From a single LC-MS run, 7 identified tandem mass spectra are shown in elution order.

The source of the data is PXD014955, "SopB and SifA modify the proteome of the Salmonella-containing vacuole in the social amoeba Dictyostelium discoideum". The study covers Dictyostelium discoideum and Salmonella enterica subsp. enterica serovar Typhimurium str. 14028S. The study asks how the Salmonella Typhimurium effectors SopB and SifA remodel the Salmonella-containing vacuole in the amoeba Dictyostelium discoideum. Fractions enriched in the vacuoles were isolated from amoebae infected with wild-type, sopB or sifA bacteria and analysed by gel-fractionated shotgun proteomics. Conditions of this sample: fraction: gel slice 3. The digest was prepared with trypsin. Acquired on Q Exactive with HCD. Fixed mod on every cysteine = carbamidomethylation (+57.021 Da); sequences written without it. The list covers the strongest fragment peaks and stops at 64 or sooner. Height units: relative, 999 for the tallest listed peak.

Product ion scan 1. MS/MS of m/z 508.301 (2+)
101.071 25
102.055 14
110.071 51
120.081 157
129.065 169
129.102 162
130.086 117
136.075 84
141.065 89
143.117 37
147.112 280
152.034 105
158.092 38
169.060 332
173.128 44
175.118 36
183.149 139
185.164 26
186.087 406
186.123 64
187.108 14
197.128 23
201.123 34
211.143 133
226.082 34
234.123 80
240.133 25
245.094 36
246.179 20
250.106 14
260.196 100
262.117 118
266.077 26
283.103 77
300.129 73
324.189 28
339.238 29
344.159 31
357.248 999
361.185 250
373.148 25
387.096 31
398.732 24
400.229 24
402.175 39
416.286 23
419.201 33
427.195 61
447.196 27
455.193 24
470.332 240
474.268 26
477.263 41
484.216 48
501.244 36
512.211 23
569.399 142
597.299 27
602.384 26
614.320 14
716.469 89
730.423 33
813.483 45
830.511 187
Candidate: GQNFVIPLK
Assignment confidence: very high, 99%
Modified residues: none
Formula: C48H78N12O12
Intensity explained: 74%
Observed mass: 1014.587 Da
Identified fragments: 101.07 Imm-Q | 120.08 Imm-F | 129.10 y1-H2O | 130.09 y1-NH3 | 147.11 y1 | 158.09 a2 | 169.06 b2-NH3 | 183.15 int. IP-CO | 186.09 b2 | 211.14 int. IP | 234.12 int. NF-CO | 260.20 y2 | 262.12 int. NF | 283.10 b3-NH3 | 300.13 b3 | 339.24 y3-H2O | 357.25 y3 | 361.19 int. NFV | 419.20 a4 | 447.20 b4 | 470.33 y4 | 474.27 int. NFVI | 569.40 y5 | 716.47 y6 | 813.48 y7-NH3 | 830.51 y7

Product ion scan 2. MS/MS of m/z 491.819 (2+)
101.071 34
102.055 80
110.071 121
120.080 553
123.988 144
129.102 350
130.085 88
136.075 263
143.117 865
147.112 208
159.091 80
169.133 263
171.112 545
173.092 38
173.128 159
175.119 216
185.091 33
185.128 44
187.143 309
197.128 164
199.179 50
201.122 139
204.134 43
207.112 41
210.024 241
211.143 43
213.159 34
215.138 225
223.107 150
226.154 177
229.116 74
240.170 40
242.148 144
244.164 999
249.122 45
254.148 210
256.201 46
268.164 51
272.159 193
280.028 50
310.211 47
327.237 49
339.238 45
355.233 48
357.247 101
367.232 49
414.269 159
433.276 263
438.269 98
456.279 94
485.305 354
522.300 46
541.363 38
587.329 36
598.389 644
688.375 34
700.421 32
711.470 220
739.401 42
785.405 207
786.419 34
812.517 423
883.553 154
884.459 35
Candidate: VATLLAGLPK
Assignment confidence: very high, 99%
Modified residues: none
Formula: C46H83N11O12
Intensity explained: 66%
Observed mass: 981.623 Da
Identified fragments: 129.10 y1-H2O | 130.09 y1-NH3 | 143.12 a2 | 147.11 y1 | 171.11 b2 | 173.09 int. AT | 185.13 int. LA | 187.14 int. TL-CO | 197.13 int. TL-H2O | 211.14 int. LP | 215.14 int. TL | 226.15 y2-H2O | 242.15 int. LAG | 244.16 y2 | 254.15 b3-H2O | 268.16 int. GLP | 272.16 b3 | 339.24 y3-H2O | 355.23 int. LLAG | 357.25 y3 | 367.23 b4-H2O | 414.27 y4 | 433.28 y9-H2O 2+ | 485.31 y5 | 598.39 y6 | 711.47 y7 | 812.52 y8 | 883.55 y9

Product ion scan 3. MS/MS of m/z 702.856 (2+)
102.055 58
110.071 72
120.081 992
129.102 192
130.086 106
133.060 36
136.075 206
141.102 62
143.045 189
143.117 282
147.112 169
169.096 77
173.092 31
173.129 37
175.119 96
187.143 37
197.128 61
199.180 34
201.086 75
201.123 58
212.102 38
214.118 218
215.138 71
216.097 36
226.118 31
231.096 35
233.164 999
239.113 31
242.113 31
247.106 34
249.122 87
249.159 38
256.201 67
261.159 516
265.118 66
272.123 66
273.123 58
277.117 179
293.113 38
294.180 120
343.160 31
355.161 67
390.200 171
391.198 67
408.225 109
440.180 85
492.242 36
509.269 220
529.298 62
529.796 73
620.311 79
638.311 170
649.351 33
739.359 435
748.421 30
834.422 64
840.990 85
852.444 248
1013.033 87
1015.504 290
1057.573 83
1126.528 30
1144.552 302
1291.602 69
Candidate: LFEYLTETNFK
Assignment confidence: very high, 99%
Modified residues: none
Formula: C67H97N13O20
Intensity explained: 72%
Observed mass: 1403.697 Da
Identified fragments: 102.06 Imm-E | 120.08 Imm-F | 129.10 y1-H2O | 130.09 y1-NH3 | 136.08 Imm-Y | 147.11 y1 | 187.14 int. LT-CO | 197.13 int. LT-H2O | 215.14 int. LT | 216.10 int. TN | 231.10 int. TE | 233.16 a2 | 249.12 int. FE-CO | 261.16 b2 | 265.12 int. EY-CO | 277.12 int. FE | 293.11 int. EY | 294.18 y2 | 390.20 b3 | 391.20 y3-NH3 | 408.23 y3 | 440.18 int. FEY | 492.24 y4-NH3 | 509.27 y4 | 638.31 y5 | 739.36 y6 | 852.44 y7 | 1015.50 y8 | 1126.53 y9-H2O | 1144.55 y9

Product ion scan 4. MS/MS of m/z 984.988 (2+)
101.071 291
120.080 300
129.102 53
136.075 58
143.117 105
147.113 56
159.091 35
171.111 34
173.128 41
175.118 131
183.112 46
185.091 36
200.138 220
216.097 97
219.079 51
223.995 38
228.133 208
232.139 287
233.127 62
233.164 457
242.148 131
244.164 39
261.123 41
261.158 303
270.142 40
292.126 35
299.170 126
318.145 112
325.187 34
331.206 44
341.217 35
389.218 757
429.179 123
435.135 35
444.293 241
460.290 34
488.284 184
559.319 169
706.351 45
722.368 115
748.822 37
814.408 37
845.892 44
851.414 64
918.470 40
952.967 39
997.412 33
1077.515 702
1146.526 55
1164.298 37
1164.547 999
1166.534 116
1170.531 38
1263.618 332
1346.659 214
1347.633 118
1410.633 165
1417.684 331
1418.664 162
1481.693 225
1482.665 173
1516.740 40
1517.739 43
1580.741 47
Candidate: FIQVAM[Oxidation]VSPEEYDLVGR
Assignment confidence: very high, 99%
Modified residues: oxidation on M6
Formula: C88H137N21O28S
Intensity explained: 82%
Observed mass: 1967.961 Da
Identified fragments: 101.07 Imm-Q | 120.08 Imm-F | 136.08 Imm-Y | 143.12 int. VA-CO | 171.11 int. VA | 175.12 y1 | 185.09 int. SP | 200.14 int. QV-CO | 219.08 int. AM[Oxidation] | 228.13 int. QV | 232.14 y2 | 233.16 a2 | 242.15 int. IQ | 261.16 b2 | 299.17 int. QVA | 318.15 int. VAM[Oxidation] | 331.21 y3 | 341.22 int. IQV | 389.22 b3 | 444.29 y4 | 460.29 a4 | 488.28 b4 | 559.32 b5 | 706.35 b6 | 722.37 y6 | 845.89 y15-H2O 2+ | 851.41 y7 | 1077.52 y9 | 1146.53 y10-H2O | 1164.55 y10 | 1263.62 y11 | 1346.66 y12-CH4SO | 1410.63 b12 | 1417.68 y13-CH4SO | 1481.69 y13 | 1580.74 y14

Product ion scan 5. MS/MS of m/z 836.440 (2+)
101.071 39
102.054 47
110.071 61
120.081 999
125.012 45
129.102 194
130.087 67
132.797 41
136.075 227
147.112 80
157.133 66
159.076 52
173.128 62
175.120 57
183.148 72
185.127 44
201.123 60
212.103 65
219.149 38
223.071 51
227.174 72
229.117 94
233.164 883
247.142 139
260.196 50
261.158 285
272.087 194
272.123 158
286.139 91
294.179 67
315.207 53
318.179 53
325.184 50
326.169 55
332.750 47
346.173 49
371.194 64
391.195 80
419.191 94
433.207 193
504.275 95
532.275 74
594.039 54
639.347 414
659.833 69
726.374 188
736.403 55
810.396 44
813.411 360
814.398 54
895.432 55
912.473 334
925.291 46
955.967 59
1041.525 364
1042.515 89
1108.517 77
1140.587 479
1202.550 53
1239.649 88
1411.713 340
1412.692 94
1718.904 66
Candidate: FIGDVVEVSSPFTFK
Assignment confidence: high, 90%
Modified residues: none
Formula: C80H118N16O23
Intensity explained: 72%
Observed mass: 1670.865 Da
Identified fragments: 102.05 Imm-E | 120.08 Imm-F | 129.10 y1-H2O | 130.09 y1-NH3 | 147.11 y1 | 201.12 int. VE-CO | 229.12 int. VE | 233.16 a2 | 261.16 b2 | 272.12 int. GDV | 286.14 int. IGD | 294.18 y2 | 318.18 b3 | 346.17 int. PFT | 371.19 int. GDVV | 419.19 int. SSPF | 433.21 b4 | 504.28 a5 | 532.28 b5 | 639.35 y5 | 726.37 y6 | 813.41 y7 | 912.47 y8 | 1041.53 y9 | 1140.59 y10 | 1239.65 y11 | 1411.71 y13

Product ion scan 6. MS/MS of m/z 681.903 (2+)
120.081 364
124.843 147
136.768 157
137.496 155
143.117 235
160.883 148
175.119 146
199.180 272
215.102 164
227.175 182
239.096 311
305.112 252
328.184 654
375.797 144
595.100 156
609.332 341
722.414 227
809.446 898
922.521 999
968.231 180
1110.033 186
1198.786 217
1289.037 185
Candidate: VDLILSLASLYR
Assignment confidence: very high, 99%
Modified residues: none
Formula: C63H107N15O18
Intensity explained: 58%
Observed mass: 1361.791 Da
Identified fragments: 175.12 y1 | 199.18 int. LI-CO | 215.10 b2 | 227.18 int. LI | 328.18 b3 | 609.33 y5 | 722.41 y6 | 809.45 y7 | 922.52 y8

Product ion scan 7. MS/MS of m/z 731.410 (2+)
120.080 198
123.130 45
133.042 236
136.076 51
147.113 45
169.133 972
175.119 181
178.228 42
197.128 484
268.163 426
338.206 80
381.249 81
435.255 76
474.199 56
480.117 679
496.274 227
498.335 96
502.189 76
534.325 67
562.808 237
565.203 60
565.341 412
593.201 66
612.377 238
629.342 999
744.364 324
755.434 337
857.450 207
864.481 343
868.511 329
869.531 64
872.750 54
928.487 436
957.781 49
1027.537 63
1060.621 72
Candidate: [Gln->pyro-Glu]-QLIPVALDPIM[Oxidation]PR
Assignment confidence: very high, 99%
Modified residues: cyclisation to pyroglutamate on the N-terminus and oxidation on M11
Formula: C67H112N16O18S
Intensity explained: 50%
Observed mass: 1460.805 Da
Identified fragments: 175.12 y1 | 197.13 a2 | 268.16 int. PVA | 338.21 b3 | 381.25 int. IPVA | 435.26 b4 | 496.27 int. PVALD | 534.33 b5 | 562.81 y10 2+ | 565.34 y5-CH4SO | 629.34 y5 | 744.36 y6 | 857.45 y7 | 928.49 y8